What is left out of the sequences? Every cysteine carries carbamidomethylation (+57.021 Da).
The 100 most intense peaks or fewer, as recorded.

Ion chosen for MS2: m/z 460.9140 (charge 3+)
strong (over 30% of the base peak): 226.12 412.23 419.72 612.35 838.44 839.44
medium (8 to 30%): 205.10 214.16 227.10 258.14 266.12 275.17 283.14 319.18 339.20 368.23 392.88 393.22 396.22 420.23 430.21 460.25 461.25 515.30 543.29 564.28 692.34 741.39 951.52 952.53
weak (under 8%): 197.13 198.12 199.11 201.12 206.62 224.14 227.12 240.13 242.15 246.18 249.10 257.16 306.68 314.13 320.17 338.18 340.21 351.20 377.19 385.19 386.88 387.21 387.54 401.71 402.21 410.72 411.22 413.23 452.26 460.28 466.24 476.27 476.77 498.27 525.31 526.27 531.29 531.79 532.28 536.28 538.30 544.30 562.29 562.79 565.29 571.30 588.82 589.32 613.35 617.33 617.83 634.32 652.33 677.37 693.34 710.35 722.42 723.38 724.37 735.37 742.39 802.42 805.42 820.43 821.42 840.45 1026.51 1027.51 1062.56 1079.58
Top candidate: FGPQLPESLHQK [0.99]
Molecular formula: C63H97N17O18; Monoisotopic mass: 1379.7197 Da; Error: +0.3 ppm; Share of listed intensity explained: 81%; Neutral mass: 1379.720 Da; Order not shown by the fragments: Q11-K12
Assignments:
198.12	internal-PQ-CO
199.11	internal-PE-CO
201.12	internal-SL
205.10	b2
206.62	y3^2
214.16	internal-QL-CO
226.12	internal-PQ
227.10	internal-PE
227.12	internal-PQ iso1
242.15	internal-QL
257.16	y2-H2O
258.14	y2-NH3
266.12	internal-HQ
275.17	y2
283.14	internal-GPQ
306.68	y5^2
314.13	internal-PES
320.17	internal-SLH-H2O
338.18	internal-SLH
339.20	internal-PQL
340.21	internal-PQL iso1
392.88	y10^3
393.22	y10^3 iso1
396.22	internal-GPQL
402.21	a4
410.72	y7-H2O^2
412.23	y3
413.23	y3 iso1
419.72	y7^2
420.23	y7^2 iso1
430.21	b4
466.24	internal-SLHQ
476.27	y8^2
476.77	y8^2 iso1
515.30	a5
525.31	y4
526.27	b5-NH3
531.29	y9-H2O^2
531.79	y9-NH3^2
532.28	y9-NH3^2 iso1
543.29	b5
544.30	b5 iso1
564.28	internal-PESLH
588.82	y10^2
589.32	y10^2 iso1
612.35	y5
613.35	y5 iso1
617.33	y11^2
617.83	y11^2 iso1
652.33	internal-PQLPES
692.34	internal-PESLHQ
693.34	internal-PESLHQ iso1
723.38	y6-H2O
741.39	y6
742.39	y6 iso1
820.43	y7-H2O
821.42	y7-NH3
838.44	y7
839.44	y7 iso1
840.45	y7 iso2
951.52	y8
952.53	y8 iso1
1062.56	y9-NH3
1079.58	y9

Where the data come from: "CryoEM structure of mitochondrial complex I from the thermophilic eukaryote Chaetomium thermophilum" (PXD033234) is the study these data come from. Source species: Thermochaetoides thermophila. The sample: material: purified mitochondrial complex I. Digested with trypsin. Spectra were acquired by HCD fragmentation; the instrument was Orbitrap Fusion Lumos.